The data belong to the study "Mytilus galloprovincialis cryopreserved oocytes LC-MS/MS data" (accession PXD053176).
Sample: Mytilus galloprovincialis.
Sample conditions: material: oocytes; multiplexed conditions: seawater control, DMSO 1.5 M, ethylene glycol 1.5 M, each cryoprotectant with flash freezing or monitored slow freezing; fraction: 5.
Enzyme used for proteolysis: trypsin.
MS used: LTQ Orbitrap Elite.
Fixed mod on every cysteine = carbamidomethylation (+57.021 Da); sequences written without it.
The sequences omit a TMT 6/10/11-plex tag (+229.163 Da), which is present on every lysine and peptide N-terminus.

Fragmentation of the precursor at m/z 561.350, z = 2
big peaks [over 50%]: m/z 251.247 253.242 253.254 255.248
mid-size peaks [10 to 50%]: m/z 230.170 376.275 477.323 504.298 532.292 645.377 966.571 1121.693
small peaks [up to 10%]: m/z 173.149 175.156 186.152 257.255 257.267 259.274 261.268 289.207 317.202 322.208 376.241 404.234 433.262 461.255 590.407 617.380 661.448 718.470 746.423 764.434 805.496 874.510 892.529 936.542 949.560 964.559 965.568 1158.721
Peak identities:
376.28,y1
477.32,y2
590.41,y3
661.45,y4
718.47,y5
805.50,y6
317.20,b1
404.23,b2
461.26,b3
532.29,b4
645.38,b5
746.42,b6
289.21,a1
376.24,a2
433.26,a3
504.30,a4
617.38,a5
1121.69,precursor
230.17,cleaved tag
Peptide call: SSGAITK
Conf.: 99%
Modified residues: only the fixed ones | Monoisotopic mass: 1120.6858 Da | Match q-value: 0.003 | Observed mass: 1120.685 Da | Cleavage: one end was not made by the enzyme | Stretches of unproven order: none